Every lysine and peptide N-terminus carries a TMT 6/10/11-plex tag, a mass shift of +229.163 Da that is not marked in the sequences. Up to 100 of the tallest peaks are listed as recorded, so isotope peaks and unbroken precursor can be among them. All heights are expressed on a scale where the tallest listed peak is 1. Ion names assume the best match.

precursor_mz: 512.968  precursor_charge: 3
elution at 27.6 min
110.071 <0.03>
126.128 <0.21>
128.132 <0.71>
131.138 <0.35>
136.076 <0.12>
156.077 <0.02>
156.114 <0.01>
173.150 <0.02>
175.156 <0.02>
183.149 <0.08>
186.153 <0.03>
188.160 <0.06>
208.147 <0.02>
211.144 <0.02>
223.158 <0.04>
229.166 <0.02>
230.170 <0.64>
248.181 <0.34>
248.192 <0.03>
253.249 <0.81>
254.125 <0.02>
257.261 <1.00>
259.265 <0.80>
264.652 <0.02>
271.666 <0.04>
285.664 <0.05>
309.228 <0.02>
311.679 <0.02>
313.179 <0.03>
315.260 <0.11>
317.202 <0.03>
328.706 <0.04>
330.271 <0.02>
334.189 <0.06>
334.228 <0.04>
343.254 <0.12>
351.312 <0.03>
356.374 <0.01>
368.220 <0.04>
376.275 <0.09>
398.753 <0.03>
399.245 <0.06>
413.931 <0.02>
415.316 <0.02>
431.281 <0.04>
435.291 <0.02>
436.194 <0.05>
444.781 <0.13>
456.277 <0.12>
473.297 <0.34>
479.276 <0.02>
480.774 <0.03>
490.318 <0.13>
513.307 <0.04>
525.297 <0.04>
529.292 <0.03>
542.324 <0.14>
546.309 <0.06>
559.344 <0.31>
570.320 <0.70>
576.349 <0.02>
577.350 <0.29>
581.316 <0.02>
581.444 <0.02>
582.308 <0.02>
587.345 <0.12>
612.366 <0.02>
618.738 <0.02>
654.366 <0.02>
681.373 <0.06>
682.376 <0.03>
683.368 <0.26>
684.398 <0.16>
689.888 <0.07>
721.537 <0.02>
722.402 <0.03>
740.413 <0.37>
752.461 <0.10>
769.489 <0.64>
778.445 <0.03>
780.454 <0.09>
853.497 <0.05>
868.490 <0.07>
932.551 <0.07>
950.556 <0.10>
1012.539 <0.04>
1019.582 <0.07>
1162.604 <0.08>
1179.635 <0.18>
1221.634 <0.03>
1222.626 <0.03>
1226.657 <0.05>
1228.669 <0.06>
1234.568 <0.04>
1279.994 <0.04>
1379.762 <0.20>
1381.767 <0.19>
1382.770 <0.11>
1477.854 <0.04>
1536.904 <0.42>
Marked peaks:
376.275,y1 +K
490.318,y2 +N
577.350,y3 +S
740.413,y4 +Y
853.497,y5 +I
950.556,y6 +P
317.202,b1 +S
587.345,b3 +RN
684.398,b4 +P
399.245,b5++ +I
480.774,b6++ +Y
581.316,b8++ +SN
722.402,y4-H2O
456.277,b2-NH3
570.320,b3-NH3
285.664,b3-NH3++
334.189,b4-NH3++
780.454,b5-NH3
136.076,imm. Y
230.170,tag ion
126.128,reporter ion
128.132,reporter ion
131.138,reporter ion
Top candidate: SRNPIYSNK (confident, 99%)
Mods: only the fixed ones | Bond coverage: 7 of 8 | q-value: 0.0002 | Observed mass: 1535.882 Da | Residues whose order the peaks leave open: R2-N3

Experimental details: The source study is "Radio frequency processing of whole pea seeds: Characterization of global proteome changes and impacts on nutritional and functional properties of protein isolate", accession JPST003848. The sample was prepared from Lathyrus oleraceus subsp. oleraceus. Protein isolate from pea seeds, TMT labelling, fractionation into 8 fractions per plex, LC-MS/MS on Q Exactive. The protein sample was treated with trypsin for digestion. Mass spectrometer used: Q Exactive.